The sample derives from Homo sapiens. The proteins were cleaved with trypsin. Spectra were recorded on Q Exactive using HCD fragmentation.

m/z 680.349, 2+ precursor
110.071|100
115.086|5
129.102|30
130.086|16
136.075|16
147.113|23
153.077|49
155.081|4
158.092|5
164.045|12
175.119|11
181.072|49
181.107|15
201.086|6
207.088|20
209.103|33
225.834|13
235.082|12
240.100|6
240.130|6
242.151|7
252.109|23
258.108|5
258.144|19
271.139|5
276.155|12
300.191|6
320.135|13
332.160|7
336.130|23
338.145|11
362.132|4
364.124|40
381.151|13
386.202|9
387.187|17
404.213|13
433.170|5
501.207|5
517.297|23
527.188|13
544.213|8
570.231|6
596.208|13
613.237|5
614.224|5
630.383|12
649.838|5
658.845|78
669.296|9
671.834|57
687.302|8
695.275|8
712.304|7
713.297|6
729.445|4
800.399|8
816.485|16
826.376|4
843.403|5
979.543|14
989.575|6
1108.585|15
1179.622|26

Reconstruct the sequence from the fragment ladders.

The precursor at m/z 680.349, charge 2+, has a neutral mass of 1358.683 Da.

y ions in order from the C-terminus, measured from water plus a proton (19.018):
y1 147.113: +128.095 = K
y2 276.155: +129.042 = E
y3 404.213: +128.058 = Q
y4 517.297: +113.084 = L/I
y5 630.383: +113.086 = L/I
y6 729.445: +99.062 = V
y7 816.485: +87.040 = S
y8 979.543: +163.058 = Y
y9 1108.585: +129.042 = E
y10 1179.622: +71.037 = A
Last y ion to whole peptide (MH+): 180.07 = H with the terminal +43.01

b series from the N-terminal end, starting value H+ (1.007):
b1 181.072: +180.065 = H with the terminal +43.01
b2 252.109: +71.037 = A
b3 381.151: +129.042 = E
b4 544.213: +163.062 = Y
b? 843.403: +299.190 = a gap (residues unknown)

Peptide matched to the spectrum: (+43.01)-HAEYSVILQEK, computed mass 1358.683 Da. The steps do not tell L from I, so the letters chosen there are not shown by the ladders.

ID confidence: 0.90
Annotation: 110.071 [imm. H], 129.102 [y1-H2O], 130.086 [y1-NH3], 136.075 [imm. Y], 147.113 [y1], 153.077 [a1], 181.072 [b1], 201.086 [int. AE], 242.151 [int. LQ], 252.109 [b2], 258.108 [int. QE], 258.144 [y2-H2O], 276.155 [y2], 300.191 [int. SVI], 381.151 [b3], 386.202 [y3-H2O], 387.187 [y3-NH3], 404.213 [y3], 517.297 [y4], 544.213 [b4], 613.237 [b5-H2O], 630.383 [y5], 671.834 [precursor-NH3²⁺], 712.304 [b6-H2O], 729.445 [y6], 816.485 [y7], 843.403 [b7], 979.543 [y8], 1108.585 [y9], 1179.622 [y10]